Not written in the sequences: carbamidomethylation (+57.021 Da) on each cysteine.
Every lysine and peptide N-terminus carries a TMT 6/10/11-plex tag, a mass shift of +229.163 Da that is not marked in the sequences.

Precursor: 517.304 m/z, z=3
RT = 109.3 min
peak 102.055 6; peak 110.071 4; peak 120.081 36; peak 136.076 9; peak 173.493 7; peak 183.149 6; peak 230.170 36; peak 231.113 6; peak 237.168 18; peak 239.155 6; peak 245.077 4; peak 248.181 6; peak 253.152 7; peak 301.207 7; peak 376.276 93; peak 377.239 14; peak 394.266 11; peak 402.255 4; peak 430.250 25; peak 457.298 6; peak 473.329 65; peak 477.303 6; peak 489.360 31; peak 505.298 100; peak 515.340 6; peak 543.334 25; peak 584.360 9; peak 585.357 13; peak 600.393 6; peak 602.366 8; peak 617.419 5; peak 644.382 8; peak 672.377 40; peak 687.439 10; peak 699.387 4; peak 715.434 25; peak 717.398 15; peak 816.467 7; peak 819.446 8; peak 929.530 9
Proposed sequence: AQ(deam)LEFNQIK
Match confidence: secure, 99%
Also possible: -
PTMs: deamidation on Q2 | Molecular formula: C65[13C]8H118N14[15N]2O20 | Calculated monoisotopic mass: 1548.8917 Da | Matched intensity: 47% | Neutral mass: 1548.890 Da | Residues whose order the peaks leave open: none
Fragment annotation:
peak 102.055 6 = E immonium; peak 110.071 4 = none; peak 120.081 36 = F immonium; peak 136.076 9 = none; peak 173.493 7 = none; peak 183.149 6 = none; peak 230.170 36 = tag ion; peak 231.113 6 = none; peak 237.168 18 = none; peak 239.155 6 = none; peak 245.077 4 = none; peak 248.181 6 = none; peak 253.152 7 = none; peak 301.207 7 = b1; peak 376.276 93 = y1; peak 377.239 14 = none; peak 394.266 11 = none; peak 402.255 4 = a2; peak 430.250 25 = b2; peak 457.298 6 = none; peak 473.329 65 = none; peak 477.303 6 = none; peak 489.360 31 = y2; peak 505.298 100 = none; peak 515.340 6 = a3; peak 543.334 25 = b3; peak 584.360 9 = none; peak 585.357 13 = none; peak 600.393 6 = y3-NH3; peak 602.366 8 = none; peak 617.419 5 = y3; peak 644.382 8 = a4; peak 672.377 40 = b4; peak 687.439 10 = none; peak 699.387 4 = none; peak 715.434 25 = none; peak 717.398 15 = none; peak 816.467 7 = none; peak 819.446 8 = b5; peak 929.530 9 = none

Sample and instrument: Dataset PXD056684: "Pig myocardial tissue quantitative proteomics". Material from Sus scrofa domesticus was analysed. The study asks how low cumulative doses of doxorubicin affect the myocardium of pigs with pre-existing left ventricular pressure overload from aortic banding. Sixteen pigs were split into control, doxorubicin, banding and banding plus doxorubicin groups, and the heart tissue was analysed by TMT10plex quantitative proteomics, with groups mixed within each multiplex run. The sample: strain: Large White; material: myocardial tissue. Proteolysis: trypsin. Mass spectrometer Orbitrap Fusion, fragmentation HCD.